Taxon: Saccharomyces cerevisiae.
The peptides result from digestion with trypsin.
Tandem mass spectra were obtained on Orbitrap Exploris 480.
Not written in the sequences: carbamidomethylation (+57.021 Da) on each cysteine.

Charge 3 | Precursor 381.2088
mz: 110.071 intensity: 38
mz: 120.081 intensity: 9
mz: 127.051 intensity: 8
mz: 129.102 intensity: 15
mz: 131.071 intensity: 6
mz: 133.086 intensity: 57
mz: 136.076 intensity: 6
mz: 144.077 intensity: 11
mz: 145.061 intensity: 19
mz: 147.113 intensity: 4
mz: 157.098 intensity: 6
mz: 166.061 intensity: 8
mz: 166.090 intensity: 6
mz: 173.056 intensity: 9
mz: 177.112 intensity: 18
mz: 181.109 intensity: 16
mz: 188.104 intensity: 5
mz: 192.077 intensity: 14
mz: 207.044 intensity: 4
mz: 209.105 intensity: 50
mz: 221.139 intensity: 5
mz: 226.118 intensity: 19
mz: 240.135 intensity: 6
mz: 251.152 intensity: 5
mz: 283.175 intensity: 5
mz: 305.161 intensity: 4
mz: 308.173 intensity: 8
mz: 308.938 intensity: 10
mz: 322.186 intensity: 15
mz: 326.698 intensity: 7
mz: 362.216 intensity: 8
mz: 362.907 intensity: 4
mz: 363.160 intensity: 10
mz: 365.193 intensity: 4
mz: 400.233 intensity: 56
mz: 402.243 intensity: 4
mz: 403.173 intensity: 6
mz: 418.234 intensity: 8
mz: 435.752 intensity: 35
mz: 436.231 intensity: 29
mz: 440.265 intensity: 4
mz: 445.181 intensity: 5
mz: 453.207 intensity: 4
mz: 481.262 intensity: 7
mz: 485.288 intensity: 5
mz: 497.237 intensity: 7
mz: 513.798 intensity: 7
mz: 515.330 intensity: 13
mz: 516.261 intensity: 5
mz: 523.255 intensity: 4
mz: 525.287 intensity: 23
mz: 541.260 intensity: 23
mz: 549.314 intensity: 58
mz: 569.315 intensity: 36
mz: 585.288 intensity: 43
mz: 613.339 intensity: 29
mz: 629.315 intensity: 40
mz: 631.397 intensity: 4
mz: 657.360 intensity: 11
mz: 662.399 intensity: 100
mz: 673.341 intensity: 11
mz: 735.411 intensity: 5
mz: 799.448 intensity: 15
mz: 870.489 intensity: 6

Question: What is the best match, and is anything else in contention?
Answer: DGVAHLLNRF, 99%

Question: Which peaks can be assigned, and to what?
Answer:
322.186 y2
436.231 y3
549.314 y4
662.399 y5
400.233 y6(2+)
870.489 y7
435.752 y7(2+)
485.288 y8(2+)
513.798 y9(2+)
173.056 b2
305.161 y2-17
145.061 a2
308.173 internal VAH
365.193 internal GVAH
110.071 imm(H)
120.081 imm(F)

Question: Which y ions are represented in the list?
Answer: y2, y3, y4, y5, y6, y7, y8 and y9.

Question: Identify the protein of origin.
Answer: Cytochrome b-c1 complex subunit 2, mitochondrial (QCR2, P07257), residues 45 to 54.

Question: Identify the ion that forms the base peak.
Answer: The peak at m/z 662.399 belongs to y5, i.e. the last 5 residues (LLNRF), charge 1+.

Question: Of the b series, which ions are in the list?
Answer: b2.